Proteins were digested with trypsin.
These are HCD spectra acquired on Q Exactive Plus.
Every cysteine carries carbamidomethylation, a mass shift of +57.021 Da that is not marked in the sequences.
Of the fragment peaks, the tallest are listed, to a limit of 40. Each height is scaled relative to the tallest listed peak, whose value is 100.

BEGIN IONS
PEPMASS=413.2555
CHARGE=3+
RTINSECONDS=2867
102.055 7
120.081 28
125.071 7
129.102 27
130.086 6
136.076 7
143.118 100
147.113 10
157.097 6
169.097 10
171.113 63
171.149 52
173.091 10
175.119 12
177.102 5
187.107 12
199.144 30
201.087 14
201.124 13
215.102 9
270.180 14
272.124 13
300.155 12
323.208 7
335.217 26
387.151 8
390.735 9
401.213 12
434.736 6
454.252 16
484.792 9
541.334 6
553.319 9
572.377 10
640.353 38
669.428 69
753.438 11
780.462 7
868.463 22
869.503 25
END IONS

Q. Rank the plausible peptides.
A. AVVVAEPPKLSK
Assignment confidence: confident
Next best: n/a

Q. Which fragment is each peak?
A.
Imm-E: 102.055
y1-H2O+: 129.102
y1-NH3+: 130.086
a2+: 143.118
y1+: 147.113
b2+: 171.113
internal VV-CO: 171.149
internal AE-CO: 173.091
internal VV: 199.144
internal AE: 201.087
internal LS: 201.124
b3+: 270.180
internal VAE: 300.155
internal PPK: 323.208
y6++: 335.217
y7-H2O++: 390.735
y9++: 484.792
y5+: 572.377
y6+: 669.428
y7-H2O+: 780.462
y8+: 869.503

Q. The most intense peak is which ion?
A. The ion observed at m/z 143.118 is a2+. It represents the first 2 residues (AV), charge 1+, minus CO.

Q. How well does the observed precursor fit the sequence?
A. theoretical_mz=413.2553; error=+0.4 ppm.

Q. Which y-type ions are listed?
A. y1, y5, y6, y8 and y9.